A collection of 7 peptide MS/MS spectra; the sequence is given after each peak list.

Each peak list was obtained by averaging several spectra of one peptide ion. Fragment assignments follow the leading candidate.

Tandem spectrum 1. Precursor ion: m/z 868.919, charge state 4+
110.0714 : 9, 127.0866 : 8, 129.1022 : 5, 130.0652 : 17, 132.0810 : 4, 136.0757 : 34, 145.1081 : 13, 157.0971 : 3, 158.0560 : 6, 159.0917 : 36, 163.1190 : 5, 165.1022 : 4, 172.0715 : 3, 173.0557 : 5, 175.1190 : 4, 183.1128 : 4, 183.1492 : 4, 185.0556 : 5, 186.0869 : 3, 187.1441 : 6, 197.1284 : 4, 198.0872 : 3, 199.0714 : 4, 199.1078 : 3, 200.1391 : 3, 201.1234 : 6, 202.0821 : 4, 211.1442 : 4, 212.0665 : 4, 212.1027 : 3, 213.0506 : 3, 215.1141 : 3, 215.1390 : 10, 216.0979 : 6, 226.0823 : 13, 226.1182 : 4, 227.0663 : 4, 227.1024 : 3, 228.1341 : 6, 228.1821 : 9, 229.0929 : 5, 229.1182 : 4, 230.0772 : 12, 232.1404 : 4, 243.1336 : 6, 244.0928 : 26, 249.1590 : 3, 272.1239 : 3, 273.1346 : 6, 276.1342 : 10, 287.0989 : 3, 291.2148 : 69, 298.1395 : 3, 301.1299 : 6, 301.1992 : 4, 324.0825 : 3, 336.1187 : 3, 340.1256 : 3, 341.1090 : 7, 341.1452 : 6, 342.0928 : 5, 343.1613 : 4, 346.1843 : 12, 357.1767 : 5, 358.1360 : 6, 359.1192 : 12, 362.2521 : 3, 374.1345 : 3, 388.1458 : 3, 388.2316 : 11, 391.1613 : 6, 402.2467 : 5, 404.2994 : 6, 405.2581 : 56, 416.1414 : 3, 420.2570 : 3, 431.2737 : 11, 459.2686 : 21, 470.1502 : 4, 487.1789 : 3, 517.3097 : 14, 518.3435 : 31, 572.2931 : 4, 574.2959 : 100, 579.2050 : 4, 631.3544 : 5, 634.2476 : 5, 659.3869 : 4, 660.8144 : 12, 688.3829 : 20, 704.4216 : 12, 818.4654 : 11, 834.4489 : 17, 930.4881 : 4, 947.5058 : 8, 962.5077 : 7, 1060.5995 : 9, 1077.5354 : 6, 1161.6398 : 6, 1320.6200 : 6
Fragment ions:
Imm-Y 136.0757
whole tag 145.1081
Imm-W 159.0917
int(GD) 173.0557
int(TL-CO) 187.1441
int(TL-H2O) 197.1284
int(NI-CO) 200.1391
int(ID-CO) 201.1234
int(DN-CO) 202.0821
int(TL) 215.1390
int(QD-CO) 216.0979
int(NI) 228.1341
int(ID) 229.1182
int(DN) 230.0772
b1 232.1404
int(EI) 243.1336
int(QD) 244.0928
int(NW-CO) 273.1346
int(FQ) 276.1342
int(GDN) 287.0989
y1 291.2148
int(NW) 301.1299
int(YGD) 336.1187
int(DNE-H2O) 341.1090
int(NID) 343.1613
b2 346.1843
int(NEI) 357.1767
int(QDN) 358.1360
int(DNE) 359.1192
y2-NH3 388.2316
int(FQD) 391.1613
y2 405.2581
int(GDNE) 416.1414
a3 431.2737
b3 459.2686
int(QDNE) 487.1789
y3 518.3435
b4 574.2959
y4 704.4216
y5 818.4654
b6 834.4489
y6-NH3 930.4881
y6 947.5058
b7 962.5077
y7 1060.5995
b8 1077.5354
y8 1161.6398
b10 1320.6200
Candidates, best first:
  (+144.10)-SNIDIFQDNEIYGDNENWTLENWINK(+144.10) | 99%
Monoisotopic mass: 3471.6463 Da
Matched intensity: 71%

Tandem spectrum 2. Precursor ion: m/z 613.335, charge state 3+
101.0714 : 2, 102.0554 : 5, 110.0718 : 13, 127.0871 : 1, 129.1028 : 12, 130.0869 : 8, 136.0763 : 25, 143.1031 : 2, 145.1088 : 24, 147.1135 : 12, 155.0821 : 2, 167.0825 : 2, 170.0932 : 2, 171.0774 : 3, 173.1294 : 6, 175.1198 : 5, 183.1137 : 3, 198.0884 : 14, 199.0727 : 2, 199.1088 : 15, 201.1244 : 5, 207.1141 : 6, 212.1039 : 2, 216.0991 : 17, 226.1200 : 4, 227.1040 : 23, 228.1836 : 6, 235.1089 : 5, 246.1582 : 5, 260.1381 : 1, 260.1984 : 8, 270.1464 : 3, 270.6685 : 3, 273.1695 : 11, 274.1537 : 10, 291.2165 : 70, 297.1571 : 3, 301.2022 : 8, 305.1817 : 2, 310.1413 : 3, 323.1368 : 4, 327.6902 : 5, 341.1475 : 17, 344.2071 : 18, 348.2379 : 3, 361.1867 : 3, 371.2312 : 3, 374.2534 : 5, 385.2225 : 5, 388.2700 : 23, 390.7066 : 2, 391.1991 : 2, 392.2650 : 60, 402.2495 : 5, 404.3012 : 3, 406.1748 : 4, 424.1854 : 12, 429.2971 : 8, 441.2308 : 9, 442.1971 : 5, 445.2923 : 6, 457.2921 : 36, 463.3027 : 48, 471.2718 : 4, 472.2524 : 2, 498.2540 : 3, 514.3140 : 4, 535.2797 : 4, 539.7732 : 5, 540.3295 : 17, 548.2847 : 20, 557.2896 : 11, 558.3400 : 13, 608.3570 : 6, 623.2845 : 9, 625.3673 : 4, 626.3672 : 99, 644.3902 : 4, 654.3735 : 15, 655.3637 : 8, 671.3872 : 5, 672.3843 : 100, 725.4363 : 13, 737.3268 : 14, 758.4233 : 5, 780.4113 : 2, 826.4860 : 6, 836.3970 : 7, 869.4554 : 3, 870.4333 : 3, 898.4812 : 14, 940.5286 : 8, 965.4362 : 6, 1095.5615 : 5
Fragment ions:
Imm-Q 101.0714
Imm-E 102.0554
Imm-Y 136.0763
whole tag 145.1088
int(TV-CO) 173.1294
int(TV-H2O) 183.1137
int(TN-H2O) 198.0884
int(PE-CO) 199.1088
int(TV) 201.1244
int(YA-CO) 207.1141
int(NP) 212.1039
int(TN) 216.0991
int(PE) 227.1040
int(YA) 235.1089
b1 273.1695
y1 291.2165
int(NPE-H2O) 323.1368
int(NPE) 341.1475
b2 344.2071
y2-H2O 374.2534
y2 392.2650
a3 429.2971
int(TNPE) 442.1971
y3-H2O 445.2923
b3 457.2921
y3 463.3027
b4-H2O 540.3295
b4 558.3400
y4-H2O 608.3570
y4 626.3672
a5 644.3902
b5-H2O 654.3735
b5-NH3 655.3637
b5 672.3843
y5 725.4363
y6 826.4860
b7 898.4812
y7 940.5286
b9-H2O 1095.5615
Candidates, best first:
  (+144.10)-QAITNPENTVYATK(+144.10) | 99%
Monoisotopic mass: 1836.9825 Da
Matched intensity: 71%

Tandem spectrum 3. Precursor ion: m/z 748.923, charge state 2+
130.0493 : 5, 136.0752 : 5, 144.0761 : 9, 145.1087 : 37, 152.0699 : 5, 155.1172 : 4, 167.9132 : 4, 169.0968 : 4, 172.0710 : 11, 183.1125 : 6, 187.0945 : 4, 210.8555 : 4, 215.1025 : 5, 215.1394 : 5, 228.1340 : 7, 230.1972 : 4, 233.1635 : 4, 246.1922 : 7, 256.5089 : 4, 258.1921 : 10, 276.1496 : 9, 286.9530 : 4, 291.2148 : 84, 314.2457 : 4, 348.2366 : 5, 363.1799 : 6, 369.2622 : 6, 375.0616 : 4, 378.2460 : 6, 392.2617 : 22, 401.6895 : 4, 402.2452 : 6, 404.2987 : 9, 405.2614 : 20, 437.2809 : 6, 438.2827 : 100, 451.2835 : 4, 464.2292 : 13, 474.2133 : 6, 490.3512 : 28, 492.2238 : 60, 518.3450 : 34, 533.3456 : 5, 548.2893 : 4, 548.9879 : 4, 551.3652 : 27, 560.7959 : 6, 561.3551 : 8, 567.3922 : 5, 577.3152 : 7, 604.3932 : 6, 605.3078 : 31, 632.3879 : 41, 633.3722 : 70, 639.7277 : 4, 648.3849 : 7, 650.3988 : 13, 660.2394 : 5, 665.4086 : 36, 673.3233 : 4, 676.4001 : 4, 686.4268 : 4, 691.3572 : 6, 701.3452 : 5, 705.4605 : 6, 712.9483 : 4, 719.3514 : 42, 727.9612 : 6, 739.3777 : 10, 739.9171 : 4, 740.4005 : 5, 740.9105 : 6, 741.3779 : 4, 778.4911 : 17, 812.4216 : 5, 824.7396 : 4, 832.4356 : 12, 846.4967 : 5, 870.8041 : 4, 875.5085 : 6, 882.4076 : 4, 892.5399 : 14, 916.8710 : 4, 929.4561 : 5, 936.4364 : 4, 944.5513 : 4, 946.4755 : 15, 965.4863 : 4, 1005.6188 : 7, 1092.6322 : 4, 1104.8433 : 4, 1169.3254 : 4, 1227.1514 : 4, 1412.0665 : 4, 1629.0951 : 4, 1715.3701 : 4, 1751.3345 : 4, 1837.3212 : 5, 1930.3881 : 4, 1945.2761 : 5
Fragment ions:
whole tag 145.1087
int(LN) 228.1340
b1 276.1496
y1 291.2148
b2 363.1799
y2 438.2827
a3 464.2292
b3-H2O 474.2133
b3 492.2238
y3 551.3652
a4 577.3152
b4 605.3078
y4-NH3 648.3849
y4 665.4086
a5 691.3572
b5-H2O 701.3452
b5 719.3514
p-H2O^2+ 739.9171
y5 778.4911
b6 832.4356
y6-NH3 875.5085
y6 892.5399
b7-NH3 929.4561
b7 946.4755
y7 1005.6188
Candidates, best first:
  (+144.10)-MSELNLNIFK(+144.10) | 99%
Monoisotopic mass: 1495.8312 Da
Matched intensity: 49%

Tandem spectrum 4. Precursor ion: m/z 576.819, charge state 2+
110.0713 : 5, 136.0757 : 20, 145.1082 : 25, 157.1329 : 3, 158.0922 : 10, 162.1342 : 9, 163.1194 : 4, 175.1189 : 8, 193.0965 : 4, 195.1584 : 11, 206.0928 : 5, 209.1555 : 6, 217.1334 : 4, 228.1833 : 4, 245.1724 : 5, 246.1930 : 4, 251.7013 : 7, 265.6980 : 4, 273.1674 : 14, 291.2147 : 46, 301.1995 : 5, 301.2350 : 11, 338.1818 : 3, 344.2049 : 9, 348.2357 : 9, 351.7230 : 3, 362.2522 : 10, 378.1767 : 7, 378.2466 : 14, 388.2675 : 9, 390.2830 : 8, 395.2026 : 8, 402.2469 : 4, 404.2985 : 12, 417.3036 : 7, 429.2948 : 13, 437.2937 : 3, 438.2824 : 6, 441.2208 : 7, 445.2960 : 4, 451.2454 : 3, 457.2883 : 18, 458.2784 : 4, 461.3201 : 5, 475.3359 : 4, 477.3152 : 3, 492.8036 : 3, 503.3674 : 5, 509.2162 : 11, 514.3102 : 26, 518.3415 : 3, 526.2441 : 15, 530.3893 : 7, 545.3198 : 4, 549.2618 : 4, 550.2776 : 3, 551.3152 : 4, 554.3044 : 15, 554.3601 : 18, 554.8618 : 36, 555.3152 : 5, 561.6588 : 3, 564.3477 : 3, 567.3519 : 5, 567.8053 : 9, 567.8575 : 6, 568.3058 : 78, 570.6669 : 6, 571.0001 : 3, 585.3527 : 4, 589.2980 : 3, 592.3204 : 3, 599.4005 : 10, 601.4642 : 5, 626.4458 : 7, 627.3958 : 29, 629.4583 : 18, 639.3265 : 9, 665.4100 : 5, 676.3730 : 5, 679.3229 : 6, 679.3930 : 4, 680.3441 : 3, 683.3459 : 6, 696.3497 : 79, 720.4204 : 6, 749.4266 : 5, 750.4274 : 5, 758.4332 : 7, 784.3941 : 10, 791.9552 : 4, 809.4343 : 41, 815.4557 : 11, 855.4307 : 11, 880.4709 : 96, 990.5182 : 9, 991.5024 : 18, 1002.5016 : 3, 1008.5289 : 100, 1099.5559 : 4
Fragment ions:
Imm-Y 136.0757
whole tag 145.1082
y1-NH3 158.0922
y1 175.1189
a1 245.1724
b1 273.1674
y2 338.1818
b2 344.2049
y3-NH3 378.1767
y3 395.2026
a3 429.2948
b3 457.2883
y4-NH3 509.2162
b4 514.3102
y4 526.2441
p-NH3^2+ 568.3058
a5 599.4005
b5 627.3958
y5 639.3265
y6-NH3 679.3229
y6 696.3497
b6 758.4332
y7 809.4343
b7 815.4557
y8 880.4709
Candidates, best first:
  (+144.10)-QAIGLMGYR | 99%
Monoisotopic mass: 1151.6243 Da
Matched intensity: 47%

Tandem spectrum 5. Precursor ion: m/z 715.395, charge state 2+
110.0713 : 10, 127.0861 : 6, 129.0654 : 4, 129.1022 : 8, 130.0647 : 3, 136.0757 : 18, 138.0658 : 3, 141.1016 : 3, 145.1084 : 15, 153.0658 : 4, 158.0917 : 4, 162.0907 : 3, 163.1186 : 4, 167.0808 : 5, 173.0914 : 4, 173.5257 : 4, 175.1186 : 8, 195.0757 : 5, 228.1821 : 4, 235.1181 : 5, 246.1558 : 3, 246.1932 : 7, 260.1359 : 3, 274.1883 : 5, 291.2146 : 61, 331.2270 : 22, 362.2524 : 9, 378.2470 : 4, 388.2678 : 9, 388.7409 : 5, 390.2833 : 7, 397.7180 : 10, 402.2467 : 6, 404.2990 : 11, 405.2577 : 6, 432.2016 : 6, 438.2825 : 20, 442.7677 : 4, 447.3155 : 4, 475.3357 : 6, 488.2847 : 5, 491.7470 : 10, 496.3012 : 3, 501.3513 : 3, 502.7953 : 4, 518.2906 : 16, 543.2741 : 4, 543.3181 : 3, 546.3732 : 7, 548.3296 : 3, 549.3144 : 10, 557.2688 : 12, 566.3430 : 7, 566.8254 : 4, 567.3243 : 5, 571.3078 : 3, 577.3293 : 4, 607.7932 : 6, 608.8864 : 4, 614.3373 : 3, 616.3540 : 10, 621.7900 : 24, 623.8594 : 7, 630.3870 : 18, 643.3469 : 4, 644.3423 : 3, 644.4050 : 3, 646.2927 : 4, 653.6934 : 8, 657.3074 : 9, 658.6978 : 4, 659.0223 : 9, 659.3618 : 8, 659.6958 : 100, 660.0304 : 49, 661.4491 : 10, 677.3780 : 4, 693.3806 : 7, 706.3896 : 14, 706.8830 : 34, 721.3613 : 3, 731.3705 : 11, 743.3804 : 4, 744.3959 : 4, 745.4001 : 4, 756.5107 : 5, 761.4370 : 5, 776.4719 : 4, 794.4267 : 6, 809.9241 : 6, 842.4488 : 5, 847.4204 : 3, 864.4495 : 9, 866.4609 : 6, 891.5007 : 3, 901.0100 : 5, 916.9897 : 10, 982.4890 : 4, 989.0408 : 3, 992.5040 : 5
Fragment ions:
whole tag 145.1084
y1-NH3 274.1883
y1 291.2146
y2 438.2825
y3-H2O 548.3296
y3-NH3 549.3144
y3 566.3430
b3-NH3 571.3078
y4-H2O 677.3780
p-H2O^2+ 706.3896
p-NH3^2+ 706.8830
y5 842.4488
b5-NH3 847.4204
b5 864.4495
b6 992.5040
Candidates, best first:
  (+144.10)-RTWFEQFK(+144.10) | 99%
Monoisotopic mass: 1428.7758 Da
Matched intensity: 22%

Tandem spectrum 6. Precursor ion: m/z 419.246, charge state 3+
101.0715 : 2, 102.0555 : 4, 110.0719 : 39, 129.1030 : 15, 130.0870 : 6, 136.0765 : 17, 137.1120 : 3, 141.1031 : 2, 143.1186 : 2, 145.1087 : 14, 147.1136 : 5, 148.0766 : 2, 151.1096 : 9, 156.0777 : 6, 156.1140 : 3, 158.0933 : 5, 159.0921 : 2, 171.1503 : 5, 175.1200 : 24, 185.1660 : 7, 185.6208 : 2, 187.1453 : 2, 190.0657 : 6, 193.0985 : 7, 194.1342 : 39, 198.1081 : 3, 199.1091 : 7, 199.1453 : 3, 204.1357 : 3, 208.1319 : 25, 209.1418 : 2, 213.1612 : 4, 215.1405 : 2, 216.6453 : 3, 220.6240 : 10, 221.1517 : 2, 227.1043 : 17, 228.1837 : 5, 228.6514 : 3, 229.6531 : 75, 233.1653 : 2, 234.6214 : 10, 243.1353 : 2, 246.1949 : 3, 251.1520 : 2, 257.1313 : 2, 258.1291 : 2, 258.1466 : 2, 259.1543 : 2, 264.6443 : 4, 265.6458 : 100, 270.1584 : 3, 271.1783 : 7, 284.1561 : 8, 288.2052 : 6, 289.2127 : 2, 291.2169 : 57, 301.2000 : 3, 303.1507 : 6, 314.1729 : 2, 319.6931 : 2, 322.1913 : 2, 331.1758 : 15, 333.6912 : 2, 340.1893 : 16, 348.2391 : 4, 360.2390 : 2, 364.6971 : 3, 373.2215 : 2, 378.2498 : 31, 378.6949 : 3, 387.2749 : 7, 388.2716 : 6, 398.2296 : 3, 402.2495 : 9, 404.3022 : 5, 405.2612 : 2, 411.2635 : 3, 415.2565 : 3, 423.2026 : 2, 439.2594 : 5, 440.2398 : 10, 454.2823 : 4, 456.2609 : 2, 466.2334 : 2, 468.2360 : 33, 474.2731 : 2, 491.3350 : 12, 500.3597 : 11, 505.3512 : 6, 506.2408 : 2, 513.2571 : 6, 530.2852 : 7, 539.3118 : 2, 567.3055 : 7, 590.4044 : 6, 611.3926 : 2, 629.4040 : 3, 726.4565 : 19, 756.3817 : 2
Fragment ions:
Imm-E 102.0555
whole tag 145.1087
b1^2+ 151.1096
y1-NH3 158.0933
y1 175.1200
b2^2+ 208.1319
b3-NH3^2+ 257.1313
b3^2+ 265.6458
y2-NH3 271.1783
y2 288.2052
y2 isotope 289.2127
b4^2+ 314.1729
int(PEL) 340.1893
b5^2+ 378.6949
y3 387.2749
b2-NH3 398.2296
b2 415.2565
int(PELV) 439.2594
y4 500.3597
b3-NH3 513.2571
b3 530.2852
y5-H2O 611.3926
y5 629.4040
y6 726.4565
b5 756.3817
Candidates, best first:
  (+144.10)-RNDPELVIR | 99%
Monoisotopic mass: 1254.7166 Da
Matched intensity: 33%

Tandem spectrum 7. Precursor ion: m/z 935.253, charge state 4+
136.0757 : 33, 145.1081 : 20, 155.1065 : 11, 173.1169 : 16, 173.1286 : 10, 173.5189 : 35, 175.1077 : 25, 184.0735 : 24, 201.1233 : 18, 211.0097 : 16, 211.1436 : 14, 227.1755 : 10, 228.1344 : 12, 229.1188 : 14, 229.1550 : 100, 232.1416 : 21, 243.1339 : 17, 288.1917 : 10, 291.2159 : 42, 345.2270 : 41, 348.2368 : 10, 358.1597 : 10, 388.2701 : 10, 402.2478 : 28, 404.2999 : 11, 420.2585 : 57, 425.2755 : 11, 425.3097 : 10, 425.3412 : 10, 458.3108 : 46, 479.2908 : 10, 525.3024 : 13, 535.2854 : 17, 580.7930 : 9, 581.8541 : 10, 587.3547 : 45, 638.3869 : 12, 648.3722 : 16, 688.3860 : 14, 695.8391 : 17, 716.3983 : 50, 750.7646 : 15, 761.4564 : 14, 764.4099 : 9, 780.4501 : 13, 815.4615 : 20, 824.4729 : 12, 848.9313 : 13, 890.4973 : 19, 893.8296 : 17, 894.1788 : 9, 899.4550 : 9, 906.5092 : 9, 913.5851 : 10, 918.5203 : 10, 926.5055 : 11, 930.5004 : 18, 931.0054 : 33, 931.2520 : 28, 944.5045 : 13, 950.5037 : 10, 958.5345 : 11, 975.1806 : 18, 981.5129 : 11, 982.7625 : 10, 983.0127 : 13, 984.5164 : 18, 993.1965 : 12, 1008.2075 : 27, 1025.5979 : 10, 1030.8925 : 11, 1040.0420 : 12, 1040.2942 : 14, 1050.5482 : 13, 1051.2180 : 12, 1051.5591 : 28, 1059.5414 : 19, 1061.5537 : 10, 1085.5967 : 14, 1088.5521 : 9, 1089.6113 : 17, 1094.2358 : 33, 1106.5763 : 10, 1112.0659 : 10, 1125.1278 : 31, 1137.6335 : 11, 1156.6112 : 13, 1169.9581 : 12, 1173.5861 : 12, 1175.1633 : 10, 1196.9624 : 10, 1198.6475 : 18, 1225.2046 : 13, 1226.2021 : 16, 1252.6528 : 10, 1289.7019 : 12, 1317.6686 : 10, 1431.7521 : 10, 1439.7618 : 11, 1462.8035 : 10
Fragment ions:
whole tag 145.1081
int(TV-CO) 173.1286
int(TV) 201.1233
int(LI) 227.1755
int(EV) 229.1188
b1 232.1416
int(IE) 243.1339
y1 291.2159
b2 345.2270
int(EEV) 358.1597
y2-H2O 402.2478
y2 420.2585
b3 458.3108
y3 535.2854
y7^2+ 581.8541
b4 587.3547
y8^2+ 638.3869
y4 648.3722
b5 716.3983
y5 761.4564
b6 815.4615
y12^2+ 824.4729
y6 890.4973
y20^3+ 893.8296
y20^3+ isotope 894.1788
b7-H2O 926.5055
p-NH3^4+ 931.0054
p-NH3^4+ isotope 931.2520
b7 944.5045
y22^3+ 975.1806
b15^2+ 981.5129
b23^3+ 993.1965
y23^3+ 1008.2075
b24^3+ 1030.8925
y24^3+ 1051.2180
y24^3+ isotope 1051.5591
b8 1059.5414
y15^2+ 1089.6113
y25^3+ 1094.2358
y16^2+ 1125.1278
b19-H2O^2+ 1173.5861
y18^2+ 1225.2046
y19^2+ 1289.7019
Candidates, best first:
  (+144.10)-SLIEEVEDTETVAEK(+144.10)EEGSVIK(+144.10)EIIDEK(+144.10) | 99%
Monoisotopic mass: 3736.9845 Da
Matched intensity: 52%

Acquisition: organism=Plasmodium falciparum. Tandem mass spectra were obtained by HCD.